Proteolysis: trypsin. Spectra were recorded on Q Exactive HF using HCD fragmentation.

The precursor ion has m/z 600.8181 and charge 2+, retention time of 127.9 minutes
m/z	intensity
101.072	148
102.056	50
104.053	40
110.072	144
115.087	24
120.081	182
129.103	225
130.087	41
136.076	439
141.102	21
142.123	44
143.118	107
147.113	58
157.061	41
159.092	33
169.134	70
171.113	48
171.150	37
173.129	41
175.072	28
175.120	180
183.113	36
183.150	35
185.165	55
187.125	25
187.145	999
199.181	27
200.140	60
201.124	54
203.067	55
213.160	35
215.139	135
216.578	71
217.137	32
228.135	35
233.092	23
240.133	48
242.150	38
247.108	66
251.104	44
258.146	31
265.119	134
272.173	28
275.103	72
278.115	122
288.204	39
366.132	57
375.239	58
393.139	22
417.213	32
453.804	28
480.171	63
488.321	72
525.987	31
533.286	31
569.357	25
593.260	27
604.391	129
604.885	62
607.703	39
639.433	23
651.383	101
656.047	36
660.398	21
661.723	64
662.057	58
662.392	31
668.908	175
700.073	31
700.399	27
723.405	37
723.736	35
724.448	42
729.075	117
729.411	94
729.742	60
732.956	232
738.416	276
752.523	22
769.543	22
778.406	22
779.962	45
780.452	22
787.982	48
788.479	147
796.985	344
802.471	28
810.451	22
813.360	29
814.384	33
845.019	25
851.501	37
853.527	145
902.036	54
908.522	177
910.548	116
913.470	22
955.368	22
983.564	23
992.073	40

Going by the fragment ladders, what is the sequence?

The precursor ion at m/z 600.8181 carries charge 2+, so its neutral mass is 1199.622 Da.

The y series is read from the C-terminus and starts from water plus a proton (19.018):
y1 175.120: +156.102 = R
y2 288.204: +113.084 = L/I
y3 375.239: +87.035 = S
y4 488.321: +113.082 = L/I
y5 651.383: +163.062 = Y
y6 738.416: +87.033 = S
y7 851.501: +113.085 = L/I
y8 908.522: +57.021 = G
End of the y ladder to MH+: 292.11 = tentatively E + Y, order unknown

These singly charged ions give only part of the sequence: [gap 292.11]GLSYLSLR. Each L may be isoleucine.

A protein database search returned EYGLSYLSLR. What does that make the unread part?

EY accounts for the 292.11 gap (calc. 292.106).
Its calculated mass is 1199.619 Da, and the precursor gives 1199.622.

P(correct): 99%
Peaks accounted for:
- 175.120: y1+ +R
- 288.204: y2+ +L
- 375.239: y3+ +S
- 488.321: y4+ +L
- 651.383: y5+ +Y
- 738.416: y6+ +S
- 851.501: y7+ +L
- 908.522: y8+ +G
- 275.103: b2-H2O+
- 102.056: a1+
- 265.119: a2+
- 240.133: int. GLS-H2O
- 258.146: int. GLS
- 136.076: imm. Y